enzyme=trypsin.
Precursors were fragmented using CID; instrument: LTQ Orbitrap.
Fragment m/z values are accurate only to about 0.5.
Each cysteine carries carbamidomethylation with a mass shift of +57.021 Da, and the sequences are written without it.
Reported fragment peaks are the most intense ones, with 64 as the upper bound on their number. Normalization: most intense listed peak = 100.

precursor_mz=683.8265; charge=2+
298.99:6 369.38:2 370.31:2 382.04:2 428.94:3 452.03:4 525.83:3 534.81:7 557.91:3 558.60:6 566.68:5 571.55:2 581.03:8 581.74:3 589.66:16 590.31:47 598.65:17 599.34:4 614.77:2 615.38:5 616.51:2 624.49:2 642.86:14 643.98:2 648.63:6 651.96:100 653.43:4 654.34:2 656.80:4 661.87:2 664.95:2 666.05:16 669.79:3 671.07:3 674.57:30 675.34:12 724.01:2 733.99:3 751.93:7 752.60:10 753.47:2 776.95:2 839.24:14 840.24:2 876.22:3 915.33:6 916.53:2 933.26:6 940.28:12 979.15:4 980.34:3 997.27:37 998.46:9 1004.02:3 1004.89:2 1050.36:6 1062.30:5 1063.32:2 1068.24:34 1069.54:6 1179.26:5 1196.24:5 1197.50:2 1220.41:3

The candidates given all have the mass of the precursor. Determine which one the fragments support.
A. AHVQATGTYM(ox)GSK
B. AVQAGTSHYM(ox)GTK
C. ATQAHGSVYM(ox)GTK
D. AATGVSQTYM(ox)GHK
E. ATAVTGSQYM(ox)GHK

Best fit: B
Compare the matched b and y ions: 3 for A, 16 for B, 9 for C, 4 for D and 2 for E.

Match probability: 0.99
Interpreted peaks: b3 298.99, y4 452.03, y11-H2O++ 589.66, y11++ 598.65, precursor-H2O++ 674.57, y7 839.24, y7 isotope 840.24, b9 915.33, y8 940.28, y9 997.27, y9 isotope 998.46, y10-H2O 1050.36, b10 1062.30, b10 isotope 1063.32, y10 1068.24, y11-NH3 1179.26, b12 1220.41